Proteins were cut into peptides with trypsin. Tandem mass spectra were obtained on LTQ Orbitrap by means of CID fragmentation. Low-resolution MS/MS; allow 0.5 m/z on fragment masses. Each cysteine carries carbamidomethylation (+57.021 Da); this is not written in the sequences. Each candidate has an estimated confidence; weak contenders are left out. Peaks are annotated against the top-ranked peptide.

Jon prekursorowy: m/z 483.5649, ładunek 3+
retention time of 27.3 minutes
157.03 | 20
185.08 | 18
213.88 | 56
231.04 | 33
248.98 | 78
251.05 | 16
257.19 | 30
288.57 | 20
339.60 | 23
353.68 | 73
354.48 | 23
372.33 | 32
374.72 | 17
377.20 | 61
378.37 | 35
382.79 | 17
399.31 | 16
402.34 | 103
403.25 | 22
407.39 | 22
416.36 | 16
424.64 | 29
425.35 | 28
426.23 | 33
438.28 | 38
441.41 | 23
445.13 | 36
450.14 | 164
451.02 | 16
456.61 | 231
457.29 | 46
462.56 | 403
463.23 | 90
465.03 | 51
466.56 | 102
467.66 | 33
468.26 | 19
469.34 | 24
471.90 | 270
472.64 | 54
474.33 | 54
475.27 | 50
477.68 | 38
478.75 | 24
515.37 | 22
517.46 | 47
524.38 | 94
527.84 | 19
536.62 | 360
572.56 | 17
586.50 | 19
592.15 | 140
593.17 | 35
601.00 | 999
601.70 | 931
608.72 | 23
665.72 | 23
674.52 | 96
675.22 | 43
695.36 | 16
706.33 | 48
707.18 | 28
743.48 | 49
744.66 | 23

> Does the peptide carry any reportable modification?
Yes, the peptide bears oxidation on M2.

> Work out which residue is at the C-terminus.
R = arginine.

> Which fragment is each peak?
m/z 402.34: y_3 +LNR
m/z 517.46: y_4 +D
m/z 743.48: y_6 +PE
m/z 372.33: y_6++
m/z 536.62: y_9++ +TRA
m/z 601.00: y_10++ +E
m/z 674.52: y_11++ +M[Oxidation]
m/z 450.14: y_11+++
m/z 706.33: b_6
m/z 466.56: b_8++ +PE
m/z 524.38: b_9++ +D
m/z 592.15: y_10-H2O++
m/z 403.25: y_3 M+1
m/z 707.18: b_6 M+1
m/z 744.66: y_6 M+1

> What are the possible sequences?
- TM[Oxidation]ETRAPEDLNR, near certain, 99%

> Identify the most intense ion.
The ion at m/z 601.00 is y_10++, corresponding to the last 10 residues (ETRAPEDLNR), charge 2+.